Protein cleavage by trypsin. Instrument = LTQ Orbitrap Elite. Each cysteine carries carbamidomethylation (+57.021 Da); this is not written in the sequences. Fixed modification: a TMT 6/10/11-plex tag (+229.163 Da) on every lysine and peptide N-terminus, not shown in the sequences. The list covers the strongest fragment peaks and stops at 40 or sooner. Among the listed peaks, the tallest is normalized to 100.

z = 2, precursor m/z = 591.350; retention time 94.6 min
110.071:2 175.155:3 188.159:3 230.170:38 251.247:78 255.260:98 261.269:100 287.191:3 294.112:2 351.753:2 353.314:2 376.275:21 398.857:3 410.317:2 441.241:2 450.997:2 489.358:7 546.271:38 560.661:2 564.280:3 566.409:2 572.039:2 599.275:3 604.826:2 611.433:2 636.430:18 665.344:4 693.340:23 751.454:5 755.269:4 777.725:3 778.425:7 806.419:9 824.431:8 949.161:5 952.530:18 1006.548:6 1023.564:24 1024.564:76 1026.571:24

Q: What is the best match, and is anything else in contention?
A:
- GGSDFLK	0.98

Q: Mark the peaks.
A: cleaved tag = 230.17 | b1 = 287.19 | y1 = 376.28 | y2 = 489.36 | b4 = 546.27 | y3 = 636.43 | a5 = 665.34 | b5 = 693.34 | y4 = 751.45 | a6 = 778.43 | b6 = 806.42

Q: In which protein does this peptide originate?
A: NADH dehydrogenase [ubiquinone] 1 alpha subcomplex subunit 9, mitochondrial (MGAL_10B029615, A0A8B6DFM5), residues 181 to 187; the same sequence is also encoded elsewhere (other genes: 2).

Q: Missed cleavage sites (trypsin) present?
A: None.